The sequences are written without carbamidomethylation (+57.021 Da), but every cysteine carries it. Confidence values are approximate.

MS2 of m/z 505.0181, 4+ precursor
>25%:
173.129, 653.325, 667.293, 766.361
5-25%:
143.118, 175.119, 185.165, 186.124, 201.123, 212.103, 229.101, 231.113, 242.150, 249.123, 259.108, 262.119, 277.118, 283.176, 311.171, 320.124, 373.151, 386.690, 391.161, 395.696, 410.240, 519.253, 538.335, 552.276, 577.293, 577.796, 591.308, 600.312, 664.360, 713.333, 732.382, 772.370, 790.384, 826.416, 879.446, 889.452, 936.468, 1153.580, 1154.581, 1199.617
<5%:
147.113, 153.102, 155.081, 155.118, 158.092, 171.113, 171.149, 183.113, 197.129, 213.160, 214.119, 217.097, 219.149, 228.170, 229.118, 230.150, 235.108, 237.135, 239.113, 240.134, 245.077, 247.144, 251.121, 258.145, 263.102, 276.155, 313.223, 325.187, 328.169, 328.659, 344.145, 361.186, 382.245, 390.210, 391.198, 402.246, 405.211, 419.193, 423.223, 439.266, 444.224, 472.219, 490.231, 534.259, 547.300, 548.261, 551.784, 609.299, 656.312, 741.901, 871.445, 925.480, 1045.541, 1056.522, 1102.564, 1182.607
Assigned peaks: int(PG) = 155.08, y1-NH3 = 158.09, a2 = 173.13, y1 = 175.12, b2-H2O = 183.11, int(NV-CO) = 186.12, b2 = 201.12, int(PGG) = 212.10, int(NV) = 214.12, int(VK) = 228.17, int(VE) = 229.12, int(TF-H2O) = 231.11, int(VH) = 237.14, int(HT) = 239.11, int(TF) = 249.12, int(EF-H2O) = 259.11, int(FN) = 262.12, int(EF) = 277.12, int(KPG) = 283.18, int(PGGV) = 311.17, int(FNV) = 361.19, int(EFN-H2O) = 373.15, int(VKPG) = 382.25, y6-H2O 2+ = 386.69, int(EFN) = 391.16, y6 2+ = 395.70, y3 = 405.21, int(PGGVV) = 410.24, int(NVKP) = 439.27, int(VEFN) = 490.23, int(PGGVVH) = 547.30, y10 2+ = 551.78, y4 = 552.28, y11-H2O 2+ = 591.31, y11 2+ = 600.31, y5 = 653.33, y12 2+ = 664.36, y6-H2O = 772.37, y6 = 790.38, y7-H2O = 871.45, y7 = 889.45, y9 = 1045.54, y10 = 1102.56, y11 = 1199.62
Putative peptide: TVEFNVKPGGVVHTFTER (confidence 0.99)
Chemical formula: C91H141N25O27; Calculated mass: 2016.0429 Da; Precursor error: +0.2 ppm; Bond coverage: 11 of 17; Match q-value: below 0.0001; Organism: Dicentrarchus labrax; Residues the ladder does not order: T1-V2, E3-V6, G10-V11, T16-E17
Probably mixed in: AGLVDEFEK [z=2] - y1 = 147.11, b3 = 242.15, y2 = 276.16, y3 = 423.22, y5 = 667.29, y6 = 766.36, y7 = 879.45, y8 = 936.47

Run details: The material is from Dicentrarchus labrax. Conditions of this sample: material: liver; time: 85 days of feeding. Digestion was done with trypsin. Mass spectrometer: Q Exactive.